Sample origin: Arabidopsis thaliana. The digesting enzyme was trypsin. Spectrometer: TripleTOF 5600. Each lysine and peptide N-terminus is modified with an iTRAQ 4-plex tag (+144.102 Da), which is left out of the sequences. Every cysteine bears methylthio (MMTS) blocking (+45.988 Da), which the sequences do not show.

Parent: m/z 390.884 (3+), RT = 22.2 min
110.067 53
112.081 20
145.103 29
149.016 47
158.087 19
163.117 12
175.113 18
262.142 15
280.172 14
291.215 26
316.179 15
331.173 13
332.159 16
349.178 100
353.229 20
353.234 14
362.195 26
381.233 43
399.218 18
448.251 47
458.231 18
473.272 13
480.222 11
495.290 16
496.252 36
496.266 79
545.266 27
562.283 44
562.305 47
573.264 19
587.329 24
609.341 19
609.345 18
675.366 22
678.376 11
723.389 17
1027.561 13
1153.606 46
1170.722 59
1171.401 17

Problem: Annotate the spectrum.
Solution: 349.178 (y3 +SSR); 448.251 (y4 +V); 562.305 (y5 +N); 675.366 (y6 +L); 381.233 (b2 +VH); 496.266 (b3 +D); 609.345 (b4 +L); 723.389 (b5 +N); 362.195 (b5 2+); 331.173 (y3-H2O); 332.159 (y3-NH3); 545.266 (y5-NH3); 480.222 (internal-HDLN)

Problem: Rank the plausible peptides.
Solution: {"VHDLNVSSR": 0.99}

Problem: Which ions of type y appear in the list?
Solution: y3, y4, y5 and y6.